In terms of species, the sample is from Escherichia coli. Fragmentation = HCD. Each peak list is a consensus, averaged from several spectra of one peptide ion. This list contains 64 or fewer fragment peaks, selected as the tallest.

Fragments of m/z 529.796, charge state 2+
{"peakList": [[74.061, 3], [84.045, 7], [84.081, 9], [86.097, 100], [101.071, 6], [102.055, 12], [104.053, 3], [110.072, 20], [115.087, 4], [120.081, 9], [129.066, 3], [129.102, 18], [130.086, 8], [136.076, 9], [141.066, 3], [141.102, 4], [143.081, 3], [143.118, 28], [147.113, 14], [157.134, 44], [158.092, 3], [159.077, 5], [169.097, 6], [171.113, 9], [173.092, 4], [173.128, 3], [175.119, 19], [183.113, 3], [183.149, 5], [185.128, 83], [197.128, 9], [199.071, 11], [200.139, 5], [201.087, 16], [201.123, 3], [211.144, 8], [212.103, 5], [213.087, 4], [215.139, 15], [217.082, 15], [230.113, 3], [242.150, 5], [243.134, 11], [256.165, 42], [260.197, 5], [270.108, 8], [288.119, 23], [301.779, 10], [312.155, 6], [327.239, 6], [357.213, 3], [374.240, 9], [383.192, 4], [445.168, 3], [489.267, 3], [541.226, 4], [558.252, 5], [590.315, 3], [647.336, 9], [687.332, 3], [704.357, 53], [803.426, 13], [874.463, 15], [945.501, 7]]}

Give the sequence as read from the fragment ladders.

Converting the precursor at m/z 529.796 (2+) to neutral mass gives 1057.577 Da.

y series | from C-terminus | start H2O + H+ (19.018):
y1 147.113: +128.095 = K
y2 260.197: +113.084 = L/I
y3 374.240: +114.043 = N
y4 489.267: +115.027 = D
y5 590.315: +101.048 = T
y6 647.336: +57.021 = G
y7 704.357: +57.021 = G
y8 803.426: +99.069 = V
y9 874.463: +71.037 = A
y10 945.501: +71.038 = A
MH+ - last y ion: 113.08 = L/I

b series, reading in from the N-terminus, initial value a proton (1.007):
b2 185.128: +184.121 = a mass that would fit A + L/I
b3 256.165: +71.037 = A

Peptide matched to the spectrum: IAAVGGTDNLK, computed mass 1057.577 Da. Telling L from I takes more than these masses.

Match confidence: confident, 99%
Fragment assignments: immonium T 74.061; immonium K-NH3 84.081; immonium L/I 86.097; int(AA-CO) 115.087; y1-H2O+ 129.102; y1-NH3+ 130.086; int(GT-H2O) 141.066; int(AA) 143.081; int(AV-CO) 143.118; y1+ 147.113; a2+ 157.134; int(GT) 159.077; int(AV) 171.113; b2+ 185.128; int(TD-H2O) 199.071; int(TD) 217.082; int(AAV) 242.150; b3+ 256.165; y2+ 260.197; y3-NH3+ 357.213; y3+ 374.240; y4+ 489.267; y5+ 590.315; y6+ 647.336; y7-NH3+ 687.332; y7+ 704.357; y8+ 803.426; y9+ 874.463; y10+ 945.501